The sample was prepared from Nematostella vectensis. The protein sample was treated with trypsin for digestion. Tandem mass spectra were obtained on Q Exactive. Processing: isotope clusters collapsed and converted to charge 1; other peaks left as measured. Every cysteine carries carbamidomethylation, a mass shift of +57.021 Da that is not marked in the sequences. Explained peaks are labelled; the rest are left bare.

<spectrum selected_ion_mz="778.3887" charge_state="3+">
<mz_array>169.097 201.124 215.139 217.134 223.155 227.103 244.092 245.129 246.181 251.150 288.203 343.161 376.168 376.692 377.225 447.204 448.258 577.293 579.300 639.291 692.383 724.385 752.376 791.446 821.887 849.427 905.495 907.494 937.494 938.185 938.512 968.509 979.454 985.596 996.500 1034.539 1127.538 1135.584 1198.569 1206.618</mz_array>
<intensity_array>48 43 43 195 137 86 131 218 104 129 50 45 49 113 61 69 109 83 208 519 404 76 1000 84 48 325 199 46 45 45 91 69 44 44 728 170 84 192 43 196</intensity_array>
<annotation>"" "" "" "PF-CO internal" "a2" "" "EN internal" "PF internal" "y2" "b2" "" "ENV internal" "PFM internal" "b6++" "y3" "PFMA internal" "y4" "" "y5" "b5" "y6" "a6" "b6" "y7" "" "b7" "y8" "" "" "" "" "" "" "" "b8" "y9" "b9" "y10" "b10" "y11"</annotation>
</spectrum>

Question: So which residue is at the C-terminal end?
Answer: Lysine, K.

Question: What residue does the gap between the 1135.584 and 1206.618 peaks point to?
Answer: The gap is 71.034, which matches alanine (A), residue mass 71.037.

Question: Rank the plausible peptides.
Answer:
  HIMQELPFMATENVIMAMVK	firm, 99%